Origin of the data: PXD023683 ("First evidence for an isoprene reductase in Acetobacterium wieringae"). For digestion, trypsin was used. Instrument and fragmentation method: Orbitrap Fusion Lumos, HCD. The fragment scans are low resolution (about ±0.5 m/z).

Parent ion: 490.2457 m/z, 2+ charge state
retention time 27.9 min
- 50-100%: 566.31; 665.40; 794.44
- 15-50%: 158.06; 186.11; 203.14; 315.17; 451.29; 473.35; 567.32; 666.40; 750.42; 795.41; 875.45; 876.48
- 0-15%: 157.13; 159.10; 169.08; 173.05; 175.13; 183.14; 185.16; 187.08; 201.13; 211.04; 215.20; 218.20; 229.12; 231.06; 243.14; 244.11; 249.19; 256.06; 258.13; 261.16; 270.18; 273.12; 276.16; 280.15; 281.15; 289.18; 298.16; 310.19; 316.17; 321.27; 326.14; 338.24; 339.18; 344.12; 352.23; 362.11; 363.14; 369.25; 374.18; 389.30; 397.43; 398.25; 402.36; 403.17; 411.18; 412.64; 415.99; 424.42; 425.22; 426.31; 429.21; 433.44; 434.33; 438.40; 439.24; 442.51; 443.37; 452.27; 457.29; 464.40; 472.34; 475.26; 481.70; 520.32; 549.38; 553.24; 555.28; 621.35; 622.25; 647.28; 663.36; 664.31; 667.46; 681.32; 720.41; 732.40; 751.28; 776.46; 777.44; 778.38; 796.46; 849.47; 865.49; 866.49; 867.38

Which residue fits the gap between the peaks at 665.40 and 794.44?
A gap of 129.04 fits glutamate (E), residue mass 129.04.

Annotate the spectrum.
y1-H2O 157.13
a2 158.06
b2-NH3 169.08
y1 175.13
b2 186.11
b3-NH3 298.16
b3 315.17
y2 338.24
y3 451.29
y3 iso1 452.27
y4 566.31
y4 iso1 567.32
y5 665.40
y5 iso1 666.40
y6-H2O 776.46
y6 794.44
y6 iso1 795.41
y7 865.49
y7 iso1 866.49

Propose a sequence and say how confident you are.
1) NAEVDLYR | 99%